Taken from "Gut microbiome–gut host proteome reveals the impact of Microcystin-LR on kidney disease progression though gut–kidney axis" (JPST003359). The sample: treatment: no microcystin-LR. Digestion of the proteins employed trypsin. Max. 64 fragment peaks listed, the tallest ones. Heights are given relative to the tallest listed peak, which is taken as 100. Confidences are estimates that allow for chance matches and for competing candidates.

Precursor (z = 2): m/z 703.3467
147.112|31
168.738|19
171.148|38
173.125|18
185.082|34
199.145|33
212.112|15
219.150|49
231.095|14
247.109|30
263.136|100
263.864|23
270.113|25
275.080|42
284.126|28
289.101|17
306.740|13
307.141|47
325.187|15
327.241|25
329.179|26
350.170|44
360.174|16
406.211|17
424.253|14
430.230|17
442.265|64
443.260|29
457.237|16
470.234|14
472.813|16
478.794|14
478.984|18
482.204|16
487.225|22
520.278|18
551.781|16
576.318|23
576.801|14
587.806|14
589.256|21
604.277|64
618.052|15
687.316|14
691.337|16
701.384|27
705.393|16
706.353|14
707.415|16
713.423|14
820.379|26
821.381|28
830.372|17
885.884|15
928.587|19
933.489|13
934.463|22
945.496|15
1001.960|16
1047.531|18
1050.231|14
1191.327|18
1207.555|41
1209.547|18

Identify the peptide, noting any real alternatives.
VVC[Carbamidomethyl]NIEDGLVC[Carbamidomethyl]K
Probability correct: 0.99
Alternatives: -

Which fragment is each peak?
147.112: y1
171.148: a2
199.145: b2
307.141: y2
406.211: y3
576.318: y5
604.277: y10(2+)
691.337: y6
820.379: y7
830.372: b7
933.489: y8
1047.531: y9
1207.555: y10

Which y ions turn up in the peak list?
y1, y2, y3, y5, y6, y7, y8, y9 and y10.

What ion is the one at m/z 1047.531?
The ion observed at m/z 1047.531 is y9. It represents the last 9 residues (NIEDGLVCK), charge 1+.

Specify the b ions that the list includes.
b2 and b7.